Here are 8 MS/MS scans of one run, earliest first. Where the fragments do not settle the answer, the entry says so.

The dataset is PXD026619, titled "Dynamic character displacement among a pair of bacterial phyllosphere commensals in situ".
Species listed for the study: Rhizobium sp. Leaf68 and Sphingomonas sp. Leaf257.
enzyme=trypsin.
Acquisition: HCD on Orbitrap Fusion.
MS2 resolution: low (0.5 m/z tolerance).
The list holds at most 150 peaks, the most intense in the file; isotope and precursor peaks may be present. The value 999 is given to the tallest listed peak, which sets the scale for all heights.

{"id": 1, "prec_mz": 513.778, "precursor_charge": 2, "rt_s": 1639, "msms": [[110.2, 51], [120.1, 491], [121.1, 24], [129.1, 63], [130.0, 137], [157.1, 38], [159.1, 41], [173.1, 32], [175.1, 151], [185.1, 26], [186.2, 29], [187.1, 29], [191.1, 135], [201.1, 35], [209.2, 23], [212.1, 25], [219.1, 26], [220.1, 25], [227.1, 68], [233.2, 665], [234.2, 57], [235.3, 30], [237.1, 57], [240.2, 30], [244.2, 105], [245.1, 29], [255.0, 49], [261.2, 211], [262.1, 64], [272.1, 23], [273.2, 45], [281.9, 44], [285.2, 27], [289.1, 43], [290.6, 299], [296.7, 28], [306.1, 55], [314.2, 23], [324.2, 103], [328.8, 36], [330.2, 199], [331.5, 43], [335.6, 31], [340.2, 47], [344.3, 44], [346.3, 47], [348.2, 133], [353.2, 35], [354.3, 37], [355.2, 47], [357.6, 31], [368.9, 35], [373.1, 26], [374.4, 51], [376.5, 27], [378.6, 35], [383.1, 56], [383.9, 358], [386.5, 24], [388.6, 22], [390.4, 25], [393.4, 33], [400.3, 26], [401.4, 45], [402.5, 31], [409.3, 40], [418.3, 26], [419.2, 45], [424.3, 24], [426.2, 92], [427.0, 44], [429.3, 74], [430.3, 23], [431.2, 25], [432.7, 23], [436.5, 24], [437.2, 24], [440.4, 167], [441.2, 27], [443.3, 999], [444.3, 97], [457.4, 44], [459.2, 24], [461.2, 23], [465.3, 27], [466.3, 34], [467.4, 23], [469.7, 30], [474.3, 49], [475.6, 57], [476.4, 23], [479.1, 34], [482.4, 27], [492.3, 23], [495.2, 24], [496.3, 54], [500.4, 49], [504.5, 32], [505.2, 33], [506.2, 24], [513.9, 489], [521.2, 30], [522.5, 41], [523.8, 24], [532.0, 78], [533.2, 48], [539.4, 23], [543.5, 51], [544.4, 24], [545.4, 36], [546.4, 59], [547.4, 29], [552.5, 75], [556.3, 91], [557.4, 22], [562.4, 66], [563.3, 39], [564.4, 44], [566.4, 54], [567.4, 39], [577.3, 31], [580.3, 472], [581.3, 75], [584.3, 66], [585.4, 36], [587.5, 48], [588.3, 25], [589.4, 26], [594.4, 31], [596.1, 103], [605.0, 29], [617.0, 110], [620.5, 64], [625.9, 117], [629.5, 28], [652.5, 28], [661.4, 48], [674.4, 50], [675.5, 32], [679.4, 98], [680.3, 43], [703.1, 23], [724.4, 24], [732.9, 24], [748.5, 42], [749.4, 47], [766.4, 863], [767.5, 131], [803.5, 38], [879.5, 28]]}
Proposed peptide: FLSVHPGNR
Confidence in the match: low
Could also be: FISVHPGNR (low)
Mass alone cannot separate the I and L versions.
Interpreted peaks, assuming the first: y1 = 175.1 | y3 = 346.3 | y4 = 443.3 | y5 = 580.3 | y5²⁺ = 290.6 | y6 = 679.4 | y7 = 766.4 | y7²⁺ = 383.9 | y8 = 879.5 | y8²⁺ = 440.4 | b2 = 261.2 | b3 = 348.2 | b5 = 584.3 | y4-NH3 = 426.2 | b3-H2O = 330.2 | b4-H2O = 429.3 | a2 = 233.2 | a5 = 556.3 | b4-H2O isotope = 430.3 | y4 isotope = 444.3 | y5 isotope = 581.3 | y6 isotope = 680.3 | y7 isotope = 767.5

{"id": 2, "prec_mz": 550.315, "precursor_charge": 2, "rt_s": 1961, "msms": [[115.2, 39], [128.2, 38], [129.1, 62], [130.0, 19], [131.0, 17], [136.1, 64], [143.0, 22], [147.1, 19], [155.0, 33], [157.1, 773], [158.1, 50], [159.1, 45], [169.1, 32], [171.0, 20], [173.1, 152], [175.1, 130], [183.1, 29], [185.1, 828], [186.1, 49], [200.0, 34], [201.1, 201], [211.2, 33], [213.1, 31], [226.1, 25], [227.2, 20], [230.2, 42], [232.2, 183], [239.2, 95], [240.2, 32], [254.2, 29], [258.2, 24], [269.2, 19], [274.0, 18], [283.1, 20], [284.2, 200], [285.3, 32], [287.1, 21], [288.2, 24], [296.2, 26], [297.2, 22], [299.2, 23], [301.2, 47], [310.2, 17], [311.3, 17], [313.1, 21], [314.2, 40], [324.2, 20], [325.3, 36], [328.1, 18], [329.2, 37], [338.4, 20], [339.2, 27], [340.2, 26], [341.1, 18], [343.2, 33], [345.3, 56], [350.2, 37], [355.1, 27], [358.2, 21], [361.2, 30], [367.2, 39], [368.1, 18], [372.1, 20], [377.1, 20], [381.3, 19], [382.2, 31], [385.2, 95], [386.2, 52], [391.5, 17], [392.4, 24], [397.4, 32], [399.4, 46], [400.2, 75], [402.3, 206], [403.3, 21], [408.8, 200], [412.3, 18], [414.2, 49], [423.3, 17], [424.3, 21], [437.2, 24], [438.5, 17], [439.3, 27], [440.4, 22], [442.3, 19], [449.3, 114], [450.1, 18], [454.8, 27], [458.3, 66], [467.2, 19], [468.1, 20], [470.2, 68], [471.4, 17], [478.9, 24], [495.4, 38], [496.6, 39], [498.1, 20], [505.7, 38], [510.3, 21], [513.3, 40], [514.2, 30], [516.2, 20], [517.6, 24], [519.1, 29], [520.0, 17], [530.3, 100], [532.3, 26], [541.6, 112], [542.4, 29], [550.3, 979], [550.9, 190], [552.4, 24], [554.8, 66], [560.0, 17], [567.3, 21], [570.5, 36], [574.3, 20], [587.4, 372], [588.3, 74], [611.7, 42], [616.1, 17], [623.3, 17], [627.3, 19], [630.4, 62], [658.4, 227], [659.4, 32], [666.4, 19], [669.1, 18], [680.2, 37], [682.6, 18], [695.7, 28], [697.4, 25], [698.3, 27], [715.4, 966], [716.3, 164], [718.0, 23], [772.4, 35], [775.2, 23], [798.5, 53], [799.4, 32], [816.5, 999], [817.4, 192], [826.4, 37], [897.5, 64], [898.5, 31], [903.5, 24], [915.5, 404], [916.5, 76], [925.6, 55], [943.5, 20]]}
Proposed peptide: AIVTGAGQGIGR
Confidence in the match: high
Modifications: none | Theoretical neutral mass: 1098.6146 Da | Matched intensity: 57%
Interpreted peaks: y1 = 175.1 | y2 = 232.2 | y3 = 345.3 | y4 = 402.3 | y5 = 530.3 | y6 = 587.4 | y7 = 658.4 | y8 = 715.4 | y9 = 816.5 | y9²⁺ = 408.8 | y10 = 915.5 | b2 = 185.1 | b3 = 284.2 | b4 = 385.2 | b11 = 925.6 | y9-H2O = 798.5 | y10-H2O²⁺ = 449.3 | b4-H2O = 367.2 | b5-H2O = 424.3 | a2 or y1-H2O = 157.1 | precursor-H2O²⁺ = 541.6 | y4 isotope = 403.3 | y6 isotope = 588.3 | y7 isotope = 659.4 | y8 isotope = 716.3 | y9 isotope = 817.4 | y10 isotope = 916.5

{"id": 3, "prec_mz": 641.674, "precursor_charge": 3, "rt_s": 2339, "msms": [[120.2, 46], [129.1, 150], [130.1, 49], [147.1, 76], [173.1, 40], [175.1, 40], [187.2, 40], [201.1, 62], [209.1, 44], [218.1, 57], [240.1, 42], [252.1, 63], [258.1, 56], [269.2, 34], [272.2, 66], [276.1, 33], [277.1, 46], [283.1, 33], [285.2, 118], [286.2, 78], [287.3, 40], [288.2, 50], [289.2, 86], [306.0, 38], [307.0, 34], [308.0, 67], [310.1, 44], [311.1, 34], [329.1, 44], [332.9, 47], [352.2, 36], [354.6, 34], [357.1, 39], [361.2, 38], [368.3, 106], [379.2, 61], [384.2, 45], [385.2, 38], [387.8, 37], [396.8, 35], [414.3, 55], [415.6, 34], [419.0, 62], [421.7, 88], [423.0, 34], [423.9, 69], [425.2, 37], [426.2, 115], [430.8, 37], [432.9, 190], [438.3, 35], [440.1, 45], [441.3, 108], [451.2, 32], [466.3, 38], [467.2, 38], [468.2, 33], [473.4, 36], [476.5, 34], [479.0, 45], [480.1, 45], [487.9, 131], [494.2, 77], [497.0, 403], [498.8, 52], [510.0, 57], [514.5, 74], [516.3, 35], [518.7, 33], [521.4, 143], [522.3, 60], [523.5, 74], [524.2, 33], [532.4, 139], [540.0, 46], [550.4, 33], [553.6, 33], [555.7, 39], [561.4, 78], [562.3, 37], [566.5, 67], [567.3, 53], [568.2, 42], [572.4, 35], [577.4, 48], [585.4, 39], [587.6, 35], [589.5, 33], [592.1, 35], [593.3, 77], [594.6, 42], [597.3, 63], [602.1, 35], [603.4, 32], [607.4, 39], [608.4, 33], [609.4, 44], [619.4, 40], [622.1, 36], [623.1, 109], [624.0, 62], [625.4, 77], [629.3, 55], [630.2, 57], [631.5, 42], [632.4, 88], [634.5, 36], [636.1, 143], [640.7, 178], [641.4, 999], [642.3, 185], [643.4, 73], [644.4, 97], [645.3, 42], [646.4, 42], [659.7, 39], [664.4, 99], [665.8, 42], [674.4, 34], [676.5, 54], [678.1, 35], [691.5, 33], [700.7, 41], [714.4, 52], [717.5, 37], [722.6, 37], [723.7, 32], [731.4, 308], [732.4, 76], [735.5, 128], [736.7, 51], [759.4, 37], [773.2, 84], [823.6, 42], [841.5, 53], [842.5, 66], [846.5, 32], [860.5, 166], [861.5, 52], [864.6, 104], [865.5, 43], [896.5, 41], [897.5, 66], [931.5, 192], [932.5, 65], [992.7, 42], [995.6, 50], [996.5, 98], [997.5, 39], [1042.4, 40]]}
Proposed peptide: KLHTLAAEQAESFAHAAK
Confidence in the match: high
Modifications: none | Theoretical neutral mass: 1922.0010 Da | Matched intensity: 34%
Interpreted peaks: y1 = 147.1 | y2 = 218.1 | y3 = 289.2 | y4 = 426.2 | y6 = 644.4 | y7 = 731.4 | y8 = 860.5 | y9 = 931.5 | y9²⁺ = 466.3 | y14²⁺ = 722.6 | y16²⁺ = 841.5 | b3 = 379.2 | b6 = 664.4 | b7 = 735.5 | b8 = 864.6 | b8²⁺ = 432.9 | b9²⁺ = 497.0 | b10²⁺ = 532.4 | y1-H2O = 129.1 | y8-H2O = 842.5 | y10-H2O²⁺ = 521.4 | b3-H2O = 361.2 | b6-H2O = 646.4 | b7-H2O = 717.5 | b8-H2O = 846.5 | b9-H2O²⁺ = 487.9 | precursor-H2O³⁺ = 636.1 | imm F = 120.2 | y6 isotope = 645.3 | y7 isotope = 732.4 | b7 isotope = 736.7 | y8 isotope = 861.5 | b8 isotope = 865.5 | y9 isotope = 932.5

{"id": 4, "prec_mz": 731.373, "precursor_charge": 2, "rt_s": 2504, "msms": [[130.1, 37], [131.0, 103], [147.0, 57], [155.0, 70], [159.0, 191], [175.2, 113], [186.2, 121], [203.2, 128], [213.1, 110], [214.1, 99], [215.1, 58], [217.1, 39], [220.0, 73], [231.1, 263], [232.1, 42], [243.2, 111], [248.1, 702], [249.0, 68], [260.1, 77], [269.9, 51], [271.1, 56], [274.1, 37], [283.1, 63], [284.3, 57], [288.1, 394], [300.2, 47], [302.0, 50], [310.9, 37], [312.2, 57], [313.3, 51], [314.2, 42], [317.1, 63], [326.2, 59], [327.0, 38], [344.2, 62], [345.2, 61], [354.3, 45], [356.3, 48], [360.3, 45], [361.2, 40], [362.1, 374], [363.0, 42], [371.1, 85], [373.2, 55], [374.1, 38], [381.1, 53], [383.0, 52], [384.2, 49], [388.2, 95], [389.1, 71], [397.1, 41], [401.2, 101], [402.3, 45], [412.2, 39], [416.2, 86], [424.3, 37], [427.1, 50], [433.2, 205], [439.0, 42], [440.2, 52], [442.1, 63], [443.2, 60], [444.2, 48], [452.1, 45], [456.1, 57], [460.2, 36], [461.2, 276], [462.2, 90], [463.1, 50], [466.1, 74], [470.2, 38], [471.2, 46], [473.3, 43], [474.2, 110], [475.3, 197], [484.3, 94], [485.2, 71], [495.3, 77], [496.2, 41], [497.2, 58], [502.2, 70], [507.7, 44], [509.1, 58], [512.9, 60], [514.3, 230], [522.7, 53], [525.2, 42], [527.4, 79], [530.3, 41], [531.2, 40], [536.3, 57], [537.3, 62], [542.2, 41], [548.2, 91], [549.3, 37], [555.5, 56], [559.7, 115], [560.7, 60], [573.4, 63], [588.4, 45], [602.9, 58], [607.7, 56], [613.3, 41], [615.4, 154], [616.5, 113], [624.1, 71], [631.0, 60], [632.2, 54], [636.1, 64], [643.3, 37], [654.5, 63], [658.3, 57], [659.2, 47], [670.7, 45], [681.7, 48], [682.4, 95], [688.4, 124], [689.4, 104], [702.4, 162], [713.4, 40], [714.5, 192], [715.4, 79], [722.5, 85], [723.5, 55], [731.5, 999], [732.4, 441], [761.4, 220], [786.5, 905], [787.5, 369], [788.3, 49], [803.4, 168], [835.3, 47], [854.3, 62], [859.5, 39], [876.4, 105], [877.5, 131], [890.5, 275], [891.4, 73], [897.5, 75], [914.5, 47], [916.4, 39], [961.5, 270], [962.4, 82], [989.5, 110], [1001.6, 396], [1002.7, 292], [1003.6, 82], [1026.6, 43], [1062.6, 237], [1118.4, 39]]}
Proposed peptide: SC(cam)NVSQPTLSAGIK
Confidence in the match: high
Modifications: carbamidomethylation on C2 | Theoretical neutral mass: 1460.7293 Da | Matched intensity: 31%
Interpreted peaks: y1 = 147.0 | y2 = 260.1 | y3 = 317.1 | y4 = 388.2 | y5 = 475.3 | y6 = 588.4 | y8 = 786.5 | y9 = 914.5 | y10 = 1001.6 | b2 = 248.1 | b3 = 362.1 | b4 = 461.2 | b5 = 548.2 | y1-NH3 = 130.1 | y2-NH3 = 243.2 | y3-NH3 = 300.2 | y9-NH3 = 897.5 | b3-H2O = 344.2 | b6-H2O = 658.3 | a2 = 220.0 | a4 = 433.2 | precursor-H2O²⁺ = 722.5 | b3 isotope = 363.0 | b4 isotope = 462.2 | b5 isotope = 549.3 | y8 isotope = 787.5 | y10 isotope = 1002.7

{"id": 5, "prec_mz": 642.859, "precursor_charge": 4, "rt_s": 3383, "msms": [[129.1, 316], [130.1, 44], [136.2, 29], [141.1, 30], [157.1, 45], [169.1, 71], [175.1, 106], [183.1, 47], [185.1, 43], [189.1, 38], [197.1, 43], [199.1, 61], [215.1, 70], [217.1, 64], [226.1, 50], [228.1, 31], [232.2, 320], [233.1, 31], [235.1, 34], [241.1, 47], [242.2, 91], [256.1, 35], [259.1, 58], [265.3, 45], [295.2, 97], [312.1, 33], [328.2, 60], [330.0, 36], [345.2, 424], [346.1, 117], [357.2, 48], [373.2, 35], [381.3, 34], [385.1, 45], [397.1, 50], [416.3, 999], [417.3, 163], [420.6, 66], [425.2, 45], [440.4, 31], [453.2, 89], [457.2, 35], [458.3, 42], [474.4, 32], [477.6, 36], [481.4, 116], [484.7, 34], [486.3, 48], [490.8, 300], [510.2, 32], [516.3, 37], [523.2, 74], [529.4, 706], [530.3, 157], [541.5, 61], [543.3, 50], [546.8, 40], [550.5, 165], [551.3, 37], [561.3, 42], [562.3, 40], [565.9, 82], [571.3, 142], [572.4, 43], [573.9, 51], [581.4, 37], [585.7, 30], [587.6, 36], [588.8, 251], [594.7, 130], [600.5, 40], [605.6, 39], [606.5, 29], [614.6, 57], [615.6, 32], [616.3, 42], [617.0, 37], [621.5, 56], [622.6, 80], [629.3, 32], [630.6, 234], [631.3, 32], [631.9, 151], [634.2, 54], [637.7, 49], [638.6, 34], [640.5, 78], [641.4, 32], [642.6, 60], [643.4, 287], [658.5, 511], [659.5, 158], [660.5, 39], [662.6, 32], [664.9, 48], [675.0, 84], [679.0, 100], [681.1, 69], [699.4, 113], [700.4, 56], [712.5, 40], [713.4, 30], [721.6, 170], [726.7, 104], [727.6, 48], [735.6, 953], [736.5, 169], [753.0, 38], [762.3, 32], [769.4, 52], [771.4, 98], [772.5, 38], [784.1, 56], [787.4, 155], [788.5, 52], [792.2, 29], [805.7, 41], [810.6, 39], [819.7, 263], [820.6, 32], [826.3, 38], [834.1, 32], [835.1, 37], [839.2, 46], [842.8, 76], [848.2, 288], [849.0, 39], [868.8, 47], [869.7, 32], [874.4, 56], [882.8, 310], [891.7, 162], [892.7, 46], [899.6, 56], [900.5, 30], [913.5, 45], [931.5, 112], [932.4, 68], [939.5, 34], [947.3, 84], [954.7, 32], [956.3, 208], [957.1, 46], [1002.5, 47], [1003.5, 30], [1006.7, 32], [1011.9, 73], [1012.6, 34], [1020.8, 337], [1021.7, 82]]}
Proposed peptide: IKDTLKPGTPHAPLPAGSEELALGR
Confidence in the match: high
Modifications: none | Theoretical neutral mass: 2567.4071 Da | Matched intensity: 56%
Interpreted peaks: y1 = 175.1 | y2 = 232.2 | y3 = 345.2 | y4 = 416.3 | y5 = 529.4 | y6 = 658.5 | y7 = 787.4 | y8 = 874.4 | y9 = 931.5 | y10 = 1002.5 | y11²⁺ = 550.5 | b2 = 242.2 | b3 = 357.2 | b4 = 458.3 | b5 = 571.3 | b6 = 699.4 | b9 = 954.7 | b12²⁺ = 630.6 | b13²⁺ = 679.0 | b13³⁺ = 453.2 | b14²⁺ = 735.6 | b14³⁺ = 490.8 | b16²⁺ = 819.7 | b17²⁺ = 848.2 | b17³⁺ = 565.9 | b18²⁺ = 891.7 | b19²⁺ = 956.3 | b20²⁺ = 1020.8 | b18-H2O²⁺ = 882.8 | b18³⁺ or b11²⁺ = 594.7 | y4 isotope = 417.3 | y5 isotope = 530.3 | b5 isotope = 572.4 | y6 isotope = 659.5 | b6 isotope = 700.4 | y7 isotope = 788.5 | y9 isotope = 932.4 | y10 isotope = 1003.5

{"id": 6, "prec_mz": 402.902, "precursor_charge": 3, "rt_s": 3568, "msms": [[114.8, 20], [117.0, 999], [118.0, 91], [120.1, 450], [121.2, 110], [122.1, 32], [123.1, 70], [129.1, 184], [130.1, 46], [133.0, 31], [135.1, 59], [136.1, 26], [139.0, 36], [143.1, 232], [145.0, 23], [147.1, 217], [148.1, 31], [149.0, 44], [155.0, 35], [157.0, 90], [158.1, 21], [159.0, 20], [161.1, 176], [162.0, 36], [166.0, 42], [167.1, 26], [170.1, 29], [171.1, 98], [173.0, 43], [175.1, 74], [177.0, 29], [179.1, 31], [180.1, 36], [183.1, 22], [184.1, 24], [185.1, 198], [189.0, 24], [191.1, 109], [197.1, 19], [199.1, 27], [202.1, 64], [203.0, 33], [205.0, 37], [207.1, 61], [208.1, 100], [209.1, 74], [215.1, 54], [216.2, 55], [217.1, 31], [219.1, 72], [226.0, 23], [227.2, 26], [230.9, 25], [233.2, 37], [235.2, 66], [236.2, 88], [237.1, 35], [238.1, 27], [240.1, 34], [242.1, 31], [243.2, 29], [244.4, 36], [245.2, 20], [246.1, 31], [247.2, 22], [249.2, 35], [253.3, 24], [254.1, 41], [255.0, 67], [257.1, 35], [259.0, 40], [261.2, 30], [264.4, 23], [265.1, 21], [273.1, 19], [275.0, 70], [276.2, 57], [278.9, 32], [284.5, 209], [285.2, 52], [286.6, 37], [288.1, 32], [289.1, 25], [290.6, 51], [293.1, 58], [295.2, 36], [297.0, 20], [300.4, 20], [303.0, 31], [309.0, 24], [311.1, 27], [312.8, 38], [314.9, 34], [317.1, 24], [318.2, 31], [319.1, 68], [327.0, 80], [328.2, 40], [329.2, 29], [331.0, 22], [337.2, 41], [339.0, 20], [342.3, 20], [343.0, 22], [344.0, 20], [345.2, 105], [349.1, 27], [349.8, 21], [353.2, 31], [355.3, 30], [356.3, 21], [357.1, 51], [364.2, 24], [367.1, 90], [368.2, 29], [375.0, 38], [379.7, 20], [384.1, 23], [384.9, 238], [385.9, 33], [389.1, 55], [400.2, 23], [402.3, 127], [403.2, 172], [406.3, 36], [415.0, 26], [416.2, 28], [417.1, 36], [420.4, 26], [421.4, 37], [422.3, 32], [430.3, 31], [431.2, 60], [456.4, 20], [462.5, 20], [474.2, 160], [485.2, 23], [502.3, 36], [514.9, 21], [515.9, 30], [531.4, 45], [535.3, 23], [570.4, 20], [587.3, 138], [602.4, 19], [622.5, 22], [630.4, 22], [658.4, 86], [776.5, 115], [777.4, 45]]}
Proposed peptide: IGIM(ox)PGSIFKK
Confidence in the match: fairly high
Modifications: oxidation on M4 | Theoretical neutral mass: 1205.6842 Da | Matched intensity: 17%
Interpreted peaks: y1 = 147.1 | y5³⁺ = 208.1 | y7 = 776.5 | b2 = 171.1 | b4 = 431.2 | y1-H2O = 129.1 | a2 = 143.1 | imm F = 120.1 | y7 isotope = 777.4

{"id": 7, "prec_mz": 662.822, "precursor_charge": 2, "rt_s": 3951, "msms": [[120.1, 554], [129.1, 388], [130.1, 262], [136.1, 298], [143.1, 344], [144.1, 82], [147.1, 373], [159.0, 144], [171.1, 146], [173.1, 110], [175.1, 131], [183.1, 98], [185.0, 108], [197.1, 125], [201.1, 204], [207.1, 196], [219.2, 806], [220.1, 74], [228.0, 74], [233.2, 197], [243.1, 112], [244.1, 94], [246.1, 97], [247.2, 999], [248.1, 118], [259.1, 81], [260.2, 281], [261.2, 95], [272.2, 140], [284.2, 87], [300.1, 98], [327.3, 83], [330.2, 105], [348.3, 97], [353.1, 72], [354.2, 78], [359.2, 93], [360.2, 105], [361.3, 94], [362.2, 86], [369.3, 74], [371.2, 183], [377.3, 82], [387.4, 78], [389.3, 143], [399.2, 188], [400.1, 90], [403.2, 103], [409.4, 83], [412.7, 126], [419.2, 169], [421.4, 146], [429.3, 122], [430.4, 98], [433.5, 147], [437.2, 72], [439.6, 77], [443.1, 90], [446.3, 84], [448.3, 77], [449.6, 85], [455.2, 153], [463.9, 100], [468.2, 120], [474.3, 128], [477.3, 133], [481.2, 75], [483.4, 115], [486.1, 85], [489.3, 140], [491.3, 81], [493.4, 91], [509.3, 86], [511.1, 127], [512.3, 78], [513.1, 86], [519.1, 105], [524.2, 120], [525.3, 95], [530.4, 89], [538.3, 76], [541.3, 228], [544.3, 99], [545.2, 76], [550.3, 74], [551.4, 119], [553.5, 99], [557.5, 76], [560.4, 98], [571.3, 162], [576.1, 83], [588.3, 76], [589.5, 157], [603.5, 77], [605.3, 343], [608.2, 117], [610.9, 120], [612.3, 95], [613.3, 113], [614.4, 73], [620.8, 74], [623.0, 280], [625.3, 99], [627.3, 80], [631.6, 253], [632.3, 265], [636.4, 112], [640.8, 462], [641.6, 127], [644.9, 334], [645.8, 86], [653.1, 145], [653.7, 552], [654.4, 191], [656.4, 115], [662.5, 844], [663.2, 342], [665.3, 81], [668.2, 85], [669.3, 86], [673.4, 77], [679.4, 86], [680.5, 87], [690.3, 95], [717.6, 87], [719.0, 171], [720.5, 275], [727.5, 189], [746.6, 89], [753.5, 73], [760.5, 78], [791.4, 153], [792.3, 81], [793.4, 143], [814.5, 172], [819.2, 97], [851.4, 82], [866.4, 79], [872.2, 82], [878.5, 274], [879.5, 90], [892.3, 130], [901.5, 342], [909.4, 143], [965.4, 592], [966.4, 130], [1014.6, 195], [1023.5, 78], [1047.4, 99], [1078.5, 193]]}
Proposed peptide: VFISSADWM(ox)PR
Confidence in the match: high
Modifications: oxidation on M9 | Theoretical neutral mass: 1323.6282 Da | Matched intensity: 23%
Interpreted peaks: y1 = 175.1 | y2 = 272.2 | y3 = 419.2 | y6 = 791.4 | y8 = 965.4 | y9 = 1078.5 | b2 = 247.2 | b3 = 360.2 | b4-H2O = 429.3 | a2 = 219.2 | y4 or b6 = 605.3 | b7 or y5 = 720.5 | precursor-H2O²⁺ = 653.7 | imm F = 120.1 | y6 isotope = 792.3 | y8 isotope = 966.4

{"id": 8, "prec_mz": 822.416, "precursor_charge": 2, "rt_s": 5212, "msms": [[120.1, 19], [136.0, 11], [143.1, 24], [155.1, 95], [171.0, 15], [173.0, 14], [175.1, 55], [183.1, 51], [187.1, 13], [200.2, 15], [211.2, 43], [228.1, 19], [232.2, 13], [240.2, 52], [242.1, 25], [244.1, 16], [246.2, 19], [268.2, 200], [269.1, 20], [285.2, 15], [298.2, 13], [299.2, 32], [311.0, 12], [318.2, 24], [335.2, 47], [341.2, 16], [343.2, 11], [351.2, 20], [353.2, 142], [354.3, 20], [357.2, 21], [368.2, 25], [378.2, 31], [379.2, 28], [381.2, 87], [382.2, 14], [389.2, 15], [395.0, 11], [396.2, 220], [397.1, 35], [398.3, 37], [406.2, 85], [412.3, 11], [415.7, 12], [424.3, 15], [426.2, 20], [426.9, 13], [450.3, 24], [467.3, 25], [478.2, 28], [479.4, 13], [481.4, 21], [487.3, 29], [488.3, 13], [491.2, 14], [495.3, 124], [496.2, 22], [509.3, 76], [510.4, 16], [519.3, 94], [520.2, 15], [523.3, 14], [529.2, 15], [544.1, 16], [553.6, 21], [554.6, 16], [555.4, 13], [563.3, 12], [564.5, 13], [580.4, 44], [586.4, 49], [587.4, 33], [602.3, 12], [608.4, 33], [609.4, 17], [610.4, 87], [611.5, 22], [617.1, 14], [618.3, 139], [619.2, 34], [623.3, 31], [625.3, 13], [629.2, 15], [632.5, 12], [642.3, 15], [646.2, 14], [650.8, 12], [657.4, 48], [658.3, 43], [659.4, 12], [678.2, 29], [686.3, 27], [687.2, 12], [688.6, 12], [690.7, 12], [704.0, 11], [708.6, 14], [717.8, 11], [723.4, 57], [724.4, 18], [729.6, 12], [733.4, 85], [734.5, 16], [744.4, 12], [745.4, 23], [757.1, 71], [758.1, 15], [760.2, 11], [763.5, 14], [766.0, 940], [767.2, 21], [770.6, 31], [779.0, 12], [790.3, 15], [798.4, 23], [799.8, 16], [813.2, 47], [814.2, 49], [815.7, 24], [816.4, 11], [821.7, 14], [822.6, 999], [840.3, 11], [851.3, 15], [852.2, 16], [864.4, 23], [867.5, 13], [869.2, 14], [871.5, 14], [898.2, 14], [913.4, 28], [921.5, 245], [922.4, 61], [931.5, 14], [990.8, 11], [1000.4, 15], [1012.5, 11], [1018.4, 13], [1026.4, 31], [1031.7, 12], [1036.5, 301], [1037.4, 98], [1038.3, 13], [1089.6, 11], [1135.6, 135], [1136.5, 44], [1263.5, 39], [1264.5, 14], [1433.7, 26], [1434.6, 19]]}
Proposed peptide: IPGIQVDGMDVLAC(cam)R
Confidence in the match: high
Modifications: carbamidomethylation on C14 | Theoretical neutral mass: 1642.8171 Da | Matched intensity: 49%
Interpreted peaks: y1 = 175.1 | y2 = 335.2 | y3 = 406.2 | y4 = 519.3 | y5 = 618.3 | y6 = 733.4 | y7 = 864.4 | y8 = 921.5 | y9 = 1036.5 | y10 = 1135.6 | y11 = 1263.5 | y13 = 1433.7 | y14²⁺ = 766.0 | b2 = 211.2 | b3 = 268.2 | b4 = 381.2 | b5 = 509.3 | b6 = 608.4 | b7 = 723.4 | b10 = 1026.4 | y2-NH3 = 318.2 | a2 = 183.1 | a3 = 240.2 | a4 = 353.2 | a5 = 481.4 | a6 = 580.4 | b4 isotope = 382.2 | b5 isotope = 510.4 | y4 isotope = 520.2 | b6 isotope = 609.4 | y5 isotope = 619.2 | b7 isotope = 724.4 | y6 isotope = 734.5 | y8 isotope = 922.4 | y9 isotope = 1037.4 | y10 isotope = 1136.5 | y11 isotope = 1264.5 | y13 isotope = 1434.6